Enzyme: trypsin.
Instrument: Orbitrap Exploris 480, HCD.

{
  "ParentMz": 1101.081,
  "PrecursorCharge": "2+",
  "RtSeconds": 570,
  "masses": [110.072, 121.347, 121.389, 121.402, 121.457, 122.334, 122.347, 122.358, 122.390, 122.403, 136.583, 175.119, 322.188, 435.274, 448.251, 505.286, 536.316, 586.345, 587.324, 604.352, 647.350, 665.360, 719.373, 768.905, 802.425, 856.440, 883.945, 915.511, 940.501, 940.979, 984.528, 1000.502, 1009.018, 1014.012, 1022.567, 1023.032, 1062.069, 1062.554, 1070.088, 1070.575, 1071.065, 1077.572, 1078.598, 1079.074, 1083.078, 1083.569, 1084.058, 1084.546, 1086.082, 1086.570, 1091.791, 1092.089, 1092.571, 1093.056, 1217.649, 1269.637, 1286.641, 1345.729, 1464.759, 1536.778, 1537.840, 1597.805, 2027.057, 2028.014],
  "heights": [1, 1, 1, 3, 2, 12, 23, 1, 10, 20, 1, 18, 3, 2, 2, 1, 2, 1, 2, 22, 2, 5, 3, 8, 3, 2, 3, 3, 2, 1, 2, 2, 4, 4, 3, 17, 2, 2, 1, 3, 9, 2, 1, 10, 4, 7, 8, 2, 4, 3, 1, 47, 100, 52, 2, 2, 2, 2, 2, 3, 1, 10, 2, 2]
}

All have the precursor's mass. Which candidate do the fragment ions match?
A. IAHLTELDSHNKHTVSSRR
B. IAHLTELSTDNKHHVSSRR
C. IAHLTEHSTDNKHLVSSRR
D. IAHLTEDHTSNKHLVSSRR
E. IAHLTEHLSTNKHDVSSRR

E fits best. Matched b and y ions: 15 for A, 15 for B, 16 for C, 15 for D and 23 for E.

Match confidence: 99%
Assigned peaks: 175.119 = y1, 505.286 = y4, 604.352 = y5, 719.373 = y6, 856.440 = y7, 984.528 = y8, 1286.641 = y11, 1536.778 = y13, 768.905 = y13(2+), 883.945 = y15(2+), 940.501 = y16(2+), 1009.018 = y17(2+), 322.188 = b3, 435.274 = b4, 536.316 = b5, 665.360 = b6, 802.425 = b7, 915.511 = b8, 1217.649 = b11, 1345.729 = b12, 1597.805 = b14, 2027.057 = b18, 1014.012 = b18(2+), 586.345 = y5-18, 587.324 = y5-17, 1269.637 = y11-17, 1000.502 = y17-17(2+), 647.350 = b6-18, 1464.759 = b13-18, 1092.089 = parent-18(2+), 1092.571 = parent-17(2+), 110.072 = imm. H